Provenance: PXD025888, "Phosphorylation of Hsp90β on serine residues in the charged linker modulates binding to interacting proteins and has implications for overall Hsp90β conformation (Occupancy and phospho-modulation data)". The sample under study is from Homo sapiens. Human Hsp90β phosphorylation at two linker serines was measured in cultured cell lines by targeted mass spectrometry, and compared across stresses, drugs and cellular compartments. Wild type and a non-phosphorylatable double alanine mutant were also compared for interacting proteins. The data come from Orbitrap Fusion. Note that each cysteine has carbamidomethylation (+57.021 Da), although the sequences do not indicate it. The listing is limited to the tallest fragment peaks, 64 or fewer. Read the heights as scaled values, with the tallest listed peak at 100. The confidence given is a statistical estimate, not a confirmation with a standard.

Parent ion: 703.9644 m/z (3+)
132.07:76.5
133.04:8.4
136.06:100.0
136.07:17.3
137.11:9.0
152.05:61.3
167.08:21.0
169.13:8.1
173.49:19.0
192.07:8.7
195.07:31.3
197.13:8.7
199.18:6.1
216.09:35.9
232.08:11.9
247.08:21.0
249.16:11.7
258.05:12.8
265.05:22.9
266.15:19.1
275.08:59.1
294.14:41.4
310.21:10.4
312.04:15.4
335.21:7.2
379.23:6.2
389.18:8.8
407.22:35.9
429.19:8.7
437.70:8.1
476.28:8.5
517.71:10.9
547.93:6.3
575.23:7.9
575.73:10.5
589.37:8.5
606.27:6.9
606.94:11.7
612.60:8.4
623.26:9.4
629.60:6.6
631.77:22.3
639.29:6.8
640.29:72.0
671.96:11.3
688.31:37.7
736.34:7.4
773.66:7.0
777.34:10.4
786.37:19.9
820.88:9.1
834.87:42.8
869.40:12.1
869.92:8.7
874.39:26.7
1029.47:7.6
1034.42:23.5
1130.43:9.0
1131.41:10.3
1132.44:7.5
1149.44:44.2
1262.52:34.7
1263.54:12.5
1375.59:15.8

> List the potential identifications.
1. NCPS[+79.9663]PVLIDCPHPNCNK[+8.0142] (confidence 99%)

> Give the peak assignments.
133.04 -> immonium C(cam), 137.11 -> y1-18, 247.08 -> a2, 258.05 -> b2-17, 275.08 -> b2, 310.21 -> int PVL, 389.18 -> y6^2+, 429.19 -> y3, 437.70 -> y7^2+, 517.71 -> y8^2+, 575.23 -> y9^2+, 575.73 -> y9^2+ isotope, 612.60 -> y15^3+, 623.26 -> y5-17, 631.77 -> y10^2+, 640.29 -> y5, 688.31 -> y11^2+, 777.34 -> y6, 786.37 -> y13^2+, 820.88 -> y14-98^2+, 869.40 -> y15-98^2+, 874.39 -> y7, 1034.42 -> y8, 1131.41 -> y9-18, 1132.44 -> y9-17, 1149.44 -> y9, 1262.52 -> y10, 1263.54 -> y10 isotope, 1375.59 -> y11